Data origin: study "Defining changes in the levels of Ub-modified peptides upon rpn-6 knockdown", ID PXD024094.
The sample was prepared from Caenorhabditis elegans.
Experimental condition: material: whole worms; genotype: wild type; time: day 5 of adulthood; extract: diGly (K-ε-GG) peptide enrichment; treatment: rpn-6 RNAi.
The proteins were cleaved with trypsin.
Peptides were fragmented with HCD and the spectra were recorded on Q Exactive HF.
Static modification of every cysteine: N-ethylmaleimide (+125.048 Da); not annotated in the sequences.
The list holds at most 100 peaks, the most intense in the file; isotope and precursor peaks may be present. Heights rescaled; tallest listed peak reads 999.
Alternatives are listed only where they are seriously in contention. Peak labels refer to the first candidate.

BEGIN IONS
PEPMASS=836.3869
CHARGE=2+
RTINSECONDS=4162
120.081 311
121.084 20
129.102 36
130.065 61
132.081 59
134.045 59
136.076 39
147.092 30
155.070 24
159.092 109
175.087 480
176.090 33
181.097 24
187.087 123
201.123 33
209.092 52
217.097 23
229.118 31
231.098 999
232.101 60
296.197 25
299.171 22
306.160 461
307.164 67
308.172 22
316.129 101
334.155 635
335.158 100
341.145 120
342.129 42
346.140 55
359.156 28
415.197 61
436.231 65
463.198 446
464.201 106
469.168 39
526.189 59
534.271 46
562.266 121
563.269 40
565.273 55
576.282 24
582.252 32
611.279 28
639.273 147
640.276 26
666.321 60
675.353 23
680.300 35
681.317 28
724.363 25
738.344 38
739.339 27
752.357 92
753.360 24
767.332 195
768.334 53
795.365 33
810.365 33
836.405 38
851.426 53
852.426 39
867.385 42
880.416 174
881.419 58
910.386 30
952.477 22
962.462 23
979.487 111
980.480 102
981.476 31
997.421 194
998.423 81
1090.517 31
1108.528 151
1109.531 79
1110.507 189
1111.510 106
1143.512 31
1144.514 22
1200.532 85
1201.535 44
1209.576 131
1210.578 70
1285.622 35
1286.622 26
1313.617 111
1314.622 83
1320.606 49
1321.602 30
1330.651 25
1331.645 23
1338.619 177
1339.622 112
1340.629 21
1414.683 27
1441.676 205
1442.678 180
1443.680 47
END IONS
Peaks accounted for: y1 +D 134.05; y2 +P 231.10; y3 +Q 359.16; y6 +HGI 666.32; y7 +E 795.37; y8 +D 910.39; y9 +S 997.42; y10 +I 1110.51; y11 +V 1209.58; y12 +E 1338.62; b2 +FW 334.16; b3 +E 463.20; b4 +V 562.27; b5 +I 675.35; b9 1143.51; b10 +G 1200.53; b11 +I 1313.62; b12 +Q 1441.68; y3-H2O 341.15; y3-NH3 342.13; y12-H2O 1320.61; a2 306.16; a4 534.27; a11 1285.62; internal IS 201.12; internal EV 229.12; internal GIQ 299.17; internal HGI 308.17; internal WE 316.13; internal WEV 415.20; internal HGIQ 436.23; internal SDEH 469.17; immonium F 120.08; immonium W 159.09; immonium F 13C 121.08; y2 13C 232.10; a2 13C 307.16; b2 13C 335.16; b3 13C 464.20; b4 13C 563.27; y9 13C 998.42; y10 13C 1111.51; b9 13C 1144.51; b10 13C 1201.54; y11 13C 1210.58; a11 13C 1286.62; b11 13C 1314.62; y12-H2O 13C 1321.60; y12 13C 1339.62; y12 13C2 1340.63; b12 13C 1442.68; b12 13C2 1443.68
Sequence: FWEVISDEHGIQPD - very strong, 99%
Modifications: none; Precursor neutral mass: 1670.759 Da; Residues whose order the peaks leave open: F1-W2